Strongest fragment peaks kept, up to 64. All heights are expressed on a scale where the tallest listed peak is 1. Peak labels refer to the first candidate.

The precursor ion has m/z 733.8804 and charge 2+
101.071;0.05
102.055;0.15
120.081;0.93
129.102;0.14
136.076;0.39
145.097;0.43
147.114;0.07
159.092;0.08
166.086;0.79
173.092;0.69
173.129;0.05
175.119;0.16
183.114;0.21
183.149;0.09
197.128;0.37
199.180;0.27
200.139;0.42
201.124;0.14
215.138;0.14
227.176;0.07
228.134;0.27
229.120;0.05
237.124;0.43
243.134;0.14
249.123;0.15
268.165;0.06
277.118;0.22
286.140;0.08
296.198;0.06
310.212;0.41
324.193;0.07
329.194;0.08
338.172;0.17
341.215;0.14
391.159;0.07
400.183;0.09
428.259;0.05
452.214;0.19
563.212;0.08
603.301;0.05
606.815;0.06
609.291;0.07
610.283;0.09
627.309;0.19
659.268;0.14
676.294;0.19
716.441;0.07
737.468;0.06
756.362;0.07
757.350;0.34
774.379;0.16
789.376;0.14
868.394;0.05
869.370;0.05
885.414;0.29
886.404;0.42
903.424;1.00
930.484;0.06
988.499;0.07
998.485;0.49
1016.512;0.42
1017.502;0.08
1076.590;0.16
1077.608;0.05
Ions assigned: [(166.086, "y1 +F"), (237.124, "y2 +A"), (338.172, "y3 +T"), (228.134, "b2 +QV"), (341.215, "b3 +L"), (627.309, "b6 +GDN"), (774.379, "b7 +F"), (903.424, "b8 +E"), (1016.512, "b9 +L"), (324.193, "b3-NH3"), (609.291, "b6-H2O"), (610.283, "b6-NH3"), (756.362, "b7-H2O"), (757.350, "b7-NH3"), (885.414, "b8-H2O"), (886.404, "b8-NH3"), (998.485, "b9-H2O"), (101.071, "a1"), (200.139, "a2"), (145.097, "internal-TA-CO"), (173.092, "internal-TA"), (197.128, "internal-IT-H2O"), (199.180, "internal-LI-CO"), (215.138, "internal-IT"), (227.176, "internal-LI"), (243.134, "internal-EL"), (249.123, "internal-FE-CO"), (277.118, "internal-FE"), (286.140, "internal-LGD"), (391.159, "internal-NFE"), (400.183, "internal-LGDN"), (102.055, "imm(E)"), (120.081, "imm(F)")]
Putative peptide: QVLGDNFELITAF (confidence 99%)
Molecular formula: C68H103N15O21 | Theoretical neutral mass: 1465.7453 Da | Matched intensity: 73% | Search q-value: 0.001 | Protein match: NADPH--cytochrome P450 reductase (cprA, A0A8S9A135) | Organism: Sordaria macrospora | Specificity: one end was not made by the enzyme | Order not fixed by the main ion series: Q1-V2, G4-N6

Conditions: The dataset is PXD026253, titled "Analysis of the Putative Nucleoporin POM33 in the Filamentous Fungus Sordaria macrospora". Biological source: Sordaria macrospora. Conditions of this sample: material: mycelium; medium: biomalt maize medium (BMM), liquid; time: 3 days growth; extract: anti-TagRFP-T pulldown, in-gel tryptic digest. Peptides were produced with trypsin as the protease. Mass spectrometer used: Q Exactive HF. Fragments with a clear isotope pattern were recalculated as singly charged ions.